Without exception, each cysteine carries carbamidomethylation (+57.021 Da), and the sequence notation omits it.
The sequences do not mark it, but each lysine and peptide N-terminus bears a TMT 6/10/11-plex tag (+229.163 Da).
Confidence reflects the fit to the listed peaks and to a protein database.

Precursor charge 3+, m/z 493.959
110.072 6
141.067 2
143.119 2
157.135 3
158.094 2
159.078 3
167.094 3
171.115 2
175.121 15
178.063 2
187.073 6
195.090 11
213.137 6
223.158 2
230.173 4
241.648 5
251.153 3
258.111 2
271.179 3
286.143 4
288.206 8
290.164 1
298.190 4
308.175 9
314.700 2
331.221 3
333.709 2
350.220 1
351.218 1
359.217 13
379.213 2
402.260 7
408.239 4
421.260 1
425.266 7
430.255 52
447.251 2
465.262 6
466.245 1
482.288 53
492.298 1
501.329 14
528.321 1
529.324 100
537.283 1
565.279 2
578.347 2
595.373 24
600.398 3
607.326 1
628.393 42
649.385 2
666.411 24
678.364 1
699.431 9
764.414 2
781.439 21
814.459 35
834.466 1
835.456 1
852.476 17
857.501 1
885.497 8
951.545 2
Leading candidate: EAVVADALGHLR (99%)
PTMs: only the fixed ones | Chemical formula: C62[13C]4H111N18[15N]O19 | Share of listed intensity explained: 96% | Bond coverage: 11 of 11 | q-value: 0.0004 | Source protein: Aspartate--tRNA(Asp/Asn) ligase (aspS, B8FQR6) | Position in protein: 399-410 | Observed mass: 1478.855 Da | Residues whose order the peaks leave open: none
Fragment ions:
ion	m/z
y1+	175.12
y2+	288.21
y3+	425.27
y3++	213.14
y4+	482.29
y4++	241.65
y5+	595.37
y5++	298.19
y6+	666.41
y6++	333.71
y7+	781.44
y8+	852.48
y9+	951.55
b1+	359.22
b2+	430.26
b3+	529.32
b4+	628.39
b5+	699.43
b6+	814.46
b7+	885.50
y1-NH3+	158.09
y2-NH3+	271.18
y3-NH3+	408.24
y4-NH3+	465.26
y5-NH3+	578.35
y6-NH3+	649.39
y7-NH3+	764.41
y8-H2O+	834.47
y8-NH3+	835.46
a1+	331.22
a2+	402.26
a3+	501.33
a4+	600.40
a7+	857.50
int AV-CO	143.12
int AD-CO	159.08
int GH-CO	167.09
int AV	171.12
int AD	187.07
int GH	195.09
int HL-CO	223.16
int HL	251.15
int ADA	258.11
int VAD	286.14
int LGH	308.18
int ALGH	379.21
int LGHL	421.26
Imm-H	110.07
intact tag	230.17

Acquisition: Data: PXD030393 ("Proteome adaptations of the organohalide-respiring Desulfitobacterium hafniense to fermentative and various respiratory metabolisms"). The sample derives from Desulfitobacterium hafniense DCB-2. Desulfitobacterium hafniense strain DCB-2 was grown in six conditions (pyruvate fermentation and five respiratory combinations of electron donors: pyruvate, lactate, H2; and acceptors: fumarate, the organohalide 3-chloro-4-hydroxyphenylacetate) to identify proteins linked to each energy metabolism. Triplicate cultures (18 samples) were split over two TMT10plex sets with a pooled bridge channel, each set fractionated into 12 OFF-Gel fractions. Conditions of this sample: strain: DCB-2; material: cells; extract: OFF-Gel peptide fraction; fraction: 04. Protease for the digest: trypsin. MS2 spectra: HCD, acquired on Orbitrap Fusion Lumos.